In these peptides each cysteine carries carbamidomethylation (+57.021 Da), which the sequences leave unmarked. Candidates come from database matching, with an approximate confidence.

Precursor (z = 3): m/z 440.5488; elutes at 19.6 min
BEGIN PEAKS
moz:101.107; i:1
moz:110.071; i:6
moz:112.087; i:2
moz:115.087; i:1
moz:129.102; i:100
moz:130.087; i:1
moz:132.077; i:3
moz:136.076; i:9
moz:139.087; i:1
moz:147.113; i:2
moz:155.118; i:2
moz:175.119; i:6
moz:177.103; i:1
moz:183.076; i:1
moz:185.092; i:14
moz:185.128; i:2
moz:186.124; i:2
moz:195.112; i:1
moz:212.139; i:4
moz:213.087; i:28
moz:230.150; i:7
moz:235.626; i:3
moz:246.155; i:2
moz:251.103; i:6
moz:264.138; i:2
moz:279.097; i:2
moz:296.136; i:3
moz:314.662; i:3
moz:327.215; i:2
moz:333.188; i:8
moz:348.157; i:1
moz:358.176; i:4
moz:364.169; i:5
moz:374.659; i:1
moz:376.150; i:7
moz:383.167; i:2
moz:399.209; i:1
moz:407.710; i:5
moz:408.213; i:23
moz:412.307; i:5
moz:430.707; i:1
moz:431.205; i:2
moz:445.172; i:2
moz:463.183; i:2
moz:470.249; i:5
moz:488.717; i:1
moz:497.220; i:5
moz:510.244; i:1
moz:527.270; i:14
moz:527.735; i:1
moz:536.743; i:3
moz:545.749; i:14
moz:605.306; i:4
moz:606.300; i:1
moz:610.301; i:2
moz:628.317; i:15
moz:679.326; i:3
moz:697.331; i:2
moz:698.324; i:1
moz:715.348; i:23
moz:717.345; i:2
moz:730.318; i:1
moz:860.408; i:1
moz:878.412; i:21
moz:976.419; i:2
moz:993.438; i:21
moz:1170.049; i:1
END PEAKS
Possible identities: {"TKPDYSTGHSAR": 0.95}
Mods: none | Elemental formula: C55H86N18O20 | Calculated monoisotopic mass: 1318.6266 Da | Cleavages seen: 10 of 11 | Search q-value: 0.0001 | Protein: Ryanodine receptor 2 (Ryr2, E9Q401) | Species: Mus musculus | Neutral mass: 1318.625 Da | Order not fixed by the main ion series: T1-K2
Assignments: [(101.107, "immonium K"), (110.071, "immonium H"), (112.087, "immonium R-NH3"), (136.076, "immonium Y"), (175.119, "y_1+"), (185.092, "internal-PD-CO"), (212.139, "b_2-H2O+"), (213.087, "internal-PD"), (230.150, "b_2+"), (235.626, "y_4++"), (246.155, "y_2+"), (251.103, "internal-YS"), (264.138, "y_5++"), (279.097, "internal-DY"), (296.136, "internal-TGH"), (314.662, "y_6++"), (333.188, "y_3+"), (358.176, "y_7++"), (364.169, "y_10+++"), (376.150, "internal-PDY"), (383.167, "internal-STGH"), (430.707, "y_8-H2O++"), (463.183, "internal-PDYS"), (470.249, "y_4+"), (497.220, "y_9++"), (510.244, "y_5-NH3+"), (527.270, "y_5+"), (536.743, "y_10-H2O++"), (545.749, "y_10++"), (610.301, "y_6-H2O+"), (628.317, "y_6+"), (697.331, "y_7-H2O+"), (698.324, "y_7-NH3+"), (715.348, "y_7+"), (860.408, "y_8-H2O+"), (878.412, "y_8+"), (976.419, "y_9-NH3+"), (993.438, "y_9+")]

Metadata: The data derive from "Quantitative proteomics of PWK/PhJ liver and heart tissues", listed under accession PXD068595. The sample was obtained from Mus musculus. Conditions of this sample: strain: PWK/PhJ; material: heart. Digestion of the proteins employed trypsin. Spectra were recorded on Orbitrap Exploris 480 using HCD fragmentation.